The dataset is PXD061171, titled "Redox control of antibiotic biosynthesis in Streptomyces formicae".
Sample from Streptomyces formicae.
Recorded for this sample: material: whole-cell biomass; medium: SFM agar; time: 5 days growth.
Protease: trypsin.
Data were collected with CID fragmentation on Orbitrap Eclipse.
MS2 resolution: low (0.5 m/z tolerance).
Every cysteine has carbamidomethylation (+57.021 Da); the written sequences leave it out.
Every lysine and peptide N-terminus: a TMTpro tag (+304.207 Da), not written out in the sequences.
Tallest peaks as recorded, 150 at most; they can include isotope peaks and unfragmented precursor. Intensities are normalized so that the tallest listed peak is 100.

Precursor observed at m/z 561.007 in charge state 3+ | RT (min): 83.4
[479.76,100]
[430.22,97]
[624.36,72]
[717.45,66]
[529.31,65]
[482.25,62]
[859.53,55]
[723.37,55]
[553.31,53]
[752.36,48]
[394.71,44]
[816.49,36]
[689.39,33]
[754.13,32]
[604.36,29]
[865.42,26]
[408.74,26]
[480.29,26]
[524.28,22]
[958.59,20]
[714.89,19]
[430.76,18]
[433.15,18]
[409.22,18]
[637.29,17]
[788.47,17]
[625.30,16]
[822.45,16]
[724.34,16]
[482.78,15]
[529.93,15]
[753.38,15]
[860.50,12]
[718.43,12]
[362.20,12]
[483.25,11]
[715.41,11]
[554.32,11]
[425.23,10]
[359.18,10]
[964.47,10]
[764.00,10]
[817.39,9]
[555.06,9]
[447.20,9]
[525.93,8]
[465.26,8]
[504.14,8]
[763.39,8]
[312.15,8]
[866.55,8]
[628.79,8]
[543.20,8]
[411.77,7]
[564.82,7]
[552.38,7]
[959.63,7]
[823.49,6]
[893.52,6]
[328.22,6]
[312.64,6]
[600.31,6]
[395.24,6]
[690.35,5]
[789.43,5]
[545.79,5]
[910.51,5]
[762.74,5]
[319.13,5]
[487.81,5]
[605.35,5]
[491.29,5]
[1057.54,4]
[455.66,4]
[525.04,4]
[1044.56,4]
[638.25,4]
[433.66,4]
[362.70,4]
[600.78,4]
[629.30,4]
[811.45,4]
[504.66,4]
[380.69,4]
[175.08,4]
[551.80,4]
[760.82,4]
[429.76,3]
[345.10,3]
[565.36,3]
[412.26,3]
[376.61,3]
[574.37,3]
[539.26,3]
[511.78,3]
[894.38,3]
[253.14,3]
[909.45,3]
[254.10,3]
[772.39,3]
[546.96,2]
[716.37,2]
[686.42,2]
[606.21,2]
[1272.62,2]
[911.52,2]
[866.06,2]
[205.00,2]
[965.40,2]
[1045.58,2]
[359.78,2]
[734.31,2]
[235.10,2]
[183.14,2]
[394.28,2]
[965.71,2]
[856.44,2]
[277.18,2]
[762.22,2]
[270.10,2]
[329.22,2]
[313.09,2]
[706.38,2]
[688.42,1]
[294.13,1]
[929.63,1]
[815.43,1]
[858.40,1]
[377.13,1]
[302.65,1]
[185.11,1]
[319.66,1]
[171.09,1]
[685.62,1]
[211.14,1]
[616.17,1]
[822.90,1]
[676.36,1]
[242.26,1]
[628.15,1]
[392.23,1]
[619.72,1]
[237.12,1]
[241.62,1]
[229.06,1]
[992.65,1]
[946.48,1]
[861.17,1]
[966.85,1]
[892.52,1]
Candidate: LGVDVAVVAAGLHR (prob. 99%)
PTMs: only the fixed ones
Monoisotopic mass: 1680.0007 Da
Precursor neutral mass: 1679.999 Da
Stretches of unproven order: L1-V3
Ion assignments: 175.08 is y1 +R | 312.15 is y2 +H | 425.23 is y3 +L | 482.25 is y4 +G | 553.31 is y5 +A | 624.36 is y6 +A | 312.64 is y6++ | 723.37 is y7 +V | 362.20 is y7++ | 822.45 is y8 +V | 411.77 is y8++ | 893.52 is y9 +A | 447.20 is y9++ | 574.37 is b3 +LGV | 689.39 is b4 +D | 788.47 is b5 +V | 394.71 is b5++ | 859.53 is b6 +A | 430.22 is b6++ | 958.59 is b7 +V | 479.76 is b7++ | 529.31 is b8++ +V | 564.82 is b9++ +A | 600.31 is b10++ +A | 754.13 is b13++ +GLH | 465.26 is y4-NH3 | 555.06 is p-H2O+++ | 625.30 is y6 isotope | 690.35 is b4 isotope | 724.34 is y7 isotope | 789.43 is b5 isotope | 860.50 is b6 isotope | 894.38 is y9 isotope | 959.63 is b7 isotope